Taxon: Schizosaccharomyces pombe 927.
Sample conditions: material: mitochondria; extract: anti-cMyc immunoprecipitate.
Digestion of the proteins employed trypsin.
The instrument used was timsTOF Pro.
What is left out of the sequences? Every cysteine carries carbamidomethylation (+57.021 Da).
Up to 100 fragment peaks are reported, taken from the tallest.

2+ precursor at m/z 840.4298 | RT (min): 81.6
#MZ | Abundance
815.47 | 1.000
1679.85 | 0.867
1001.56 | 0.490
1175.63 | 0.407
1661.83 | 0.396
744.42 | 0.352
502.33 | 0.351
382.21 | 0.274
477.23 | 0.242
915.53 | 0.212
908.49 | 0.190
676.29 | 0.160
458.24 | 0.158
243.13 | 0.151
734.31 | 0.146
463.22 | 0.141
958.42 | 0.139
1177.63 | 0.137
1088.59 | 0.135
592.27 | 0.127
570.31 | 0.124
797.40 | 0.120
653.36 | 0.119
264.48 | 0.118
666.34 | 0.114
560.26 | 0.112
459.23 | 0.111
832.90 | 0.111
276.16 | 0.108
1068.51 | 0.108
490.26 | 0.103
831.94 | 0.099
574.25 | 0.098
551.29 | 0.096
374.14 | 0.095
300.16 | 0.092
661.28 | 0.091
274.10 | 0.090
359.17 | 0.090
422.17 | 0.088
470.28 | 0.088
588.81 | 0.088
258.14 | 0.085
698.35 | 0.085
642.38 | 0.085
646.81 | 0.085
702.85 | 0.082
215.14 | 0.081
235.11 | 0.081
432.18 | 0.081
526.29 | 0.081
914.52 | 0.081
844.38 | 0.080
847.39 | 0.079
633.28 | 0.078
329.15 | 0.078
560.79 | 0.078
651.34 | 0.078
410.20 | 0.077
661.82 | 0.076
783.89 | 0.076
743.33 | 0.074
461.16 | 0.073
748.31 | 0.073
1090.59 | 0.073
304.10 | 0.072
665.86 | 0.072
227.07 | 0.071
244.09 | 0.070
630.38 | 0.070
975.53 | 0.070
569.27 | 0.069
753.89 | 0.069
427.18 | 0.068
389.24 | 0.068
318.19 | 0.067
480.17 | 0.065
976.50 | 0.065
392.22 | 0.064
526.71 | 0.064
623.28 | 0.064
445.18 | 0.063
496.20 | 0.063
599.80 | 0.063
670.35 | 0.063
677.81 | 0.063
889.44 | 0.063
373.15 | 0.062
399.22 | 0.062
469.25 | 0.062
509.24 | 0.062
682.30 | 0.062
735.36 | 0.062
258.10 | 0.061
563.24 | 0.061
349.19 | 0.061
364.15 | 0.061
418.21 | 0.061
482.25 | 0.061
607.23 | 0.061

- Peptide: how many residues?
  The peptide is 15 residues long.

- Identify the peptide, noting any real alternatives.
  #1 LEDFSSSVANQLLEK [99%]

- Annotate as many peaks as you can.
  y2 +EK 276.16, y3 +L 389.24, y4 +L 502.33, y5 +Q 630.38, y6 +N 744.42, y7 +A 815.47, y8 +V 914.52, y9 +S 1001.56, y10 +S 1088.59, y11 +S 1175.63, y14++ +EDF 783.89, b2 +LE 243.13, b5 +DFS 592.27, y2-H2O 258.14, y7-H2O++ 399.22, b5-H2O 574.25, b6-H2O 661.28, b7-H2O 748.31, b8-H2O 847.39, a2 215.14, parent 1679.85

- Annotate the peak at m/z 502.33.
  The ion y4 gives the peak at m/z 502.33; it corresponds to the last 4 residues (LLEK), charge 1+.

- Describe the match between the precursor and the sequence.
  With a calculated m/z of 840.4280, the error comes to +2.2 ppm.